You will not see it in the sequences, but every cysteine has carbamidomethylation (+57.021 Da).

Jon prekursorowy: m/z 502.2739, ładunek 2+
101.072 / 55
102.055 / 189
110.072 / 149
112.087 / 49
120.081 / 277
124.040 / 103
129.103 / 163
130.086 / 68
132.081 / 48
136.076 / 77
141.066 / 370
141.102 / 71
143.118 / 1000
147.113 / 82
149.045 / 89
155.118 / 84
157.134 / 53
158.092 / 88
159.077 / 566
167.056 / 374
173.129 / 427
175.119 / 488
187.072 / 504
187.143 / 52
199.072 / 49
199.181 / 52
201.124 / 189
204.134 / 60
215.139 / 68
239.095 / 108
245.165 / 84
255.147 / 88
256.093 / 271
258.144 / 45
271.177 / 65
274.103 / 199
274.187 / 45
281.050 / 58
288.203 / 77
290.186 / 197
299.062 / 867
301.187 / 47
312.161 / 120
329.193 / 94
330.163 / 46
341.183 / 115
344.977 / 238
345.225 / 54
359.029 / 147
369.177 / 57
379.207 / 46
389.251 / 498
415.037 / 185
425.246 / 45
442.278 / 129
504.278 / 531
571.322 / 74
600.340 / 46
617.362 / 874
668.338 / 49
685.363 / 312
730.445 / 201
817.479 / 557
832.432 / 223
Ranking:
- GESLLDTIR: 99%
Molecular formula: C42H74N12O16; Monoisotopic mass: 1002.5346 Da; Precursor error: -1.3 ppm; Intensity explained: 42%; Cleavages seen: 7 of 8
Ions assigned: y5 (617.362), a2 (159.077), y7 (817.479), y4 (504.278), b2 (187.072), y3 (389.251), y1 (175.119), b3-H2O (256.093), y6 (730.445), b3 (274.103), E immonium (102.055), y1-NH3 (158.092), y2 (288.203), y2-NH3 (271.177), b4-H2O (369.177), R-NH3 immonium (112.087), y5-NH3 (600.340)

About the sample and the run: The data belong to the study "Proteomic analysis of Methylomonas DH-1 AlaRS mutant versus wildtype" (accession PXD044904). Organism: Methylomonas sp. Experimental condition: strain: DH-1; material: cells; medium: nitrate mineral salts medium with 20% methane. Proteins were proteolysed with trypsin. MS instrument: Q Exactive Plus | fragmentation: HCD.